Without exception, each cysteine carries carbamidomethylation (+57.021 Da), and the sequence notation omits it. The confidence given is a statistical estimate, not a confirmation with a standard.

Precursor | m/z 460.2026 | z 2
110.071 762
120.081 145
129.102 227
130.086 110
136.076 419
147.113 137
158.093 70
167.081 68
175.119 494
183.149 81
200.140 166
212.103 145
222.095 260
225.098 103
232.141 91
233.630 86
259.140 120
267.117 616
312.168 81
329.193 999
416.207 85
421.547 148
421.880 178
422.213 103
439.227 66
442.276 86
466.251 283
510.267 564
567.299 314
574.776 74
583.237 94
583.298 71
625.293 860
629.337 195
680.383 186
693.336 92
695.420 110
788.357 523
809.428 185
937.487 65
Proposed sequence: MYDAYTR, probability 99%
Modifications: none | Theoretical neutral mass: 918.3906 Da | Intensity explained: 39% | Neutral mass: 918.391 Da | Order taken from the database: Y5-T6
Ion assignments: 136.08: imm Y, 158.09: y1-NH3, 175.12: y1, 259.14: y2-NH3, 267.12: a2, 439.23: y3, 510.27: y4, 625.29: y5, 788.36: y6
Probably co-isolated: LPNNQELTHPGR (3+, m/z 459.24): 232.14: y2, 329.19: y3, 466.25: y4, 567.30: y5, 680.38: y6, 809.43: y7, 937.49: y8

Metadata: Protein cleavage by trypsin. Fragmentation by HCD; spectra measured on Orbitrap Exploris 480.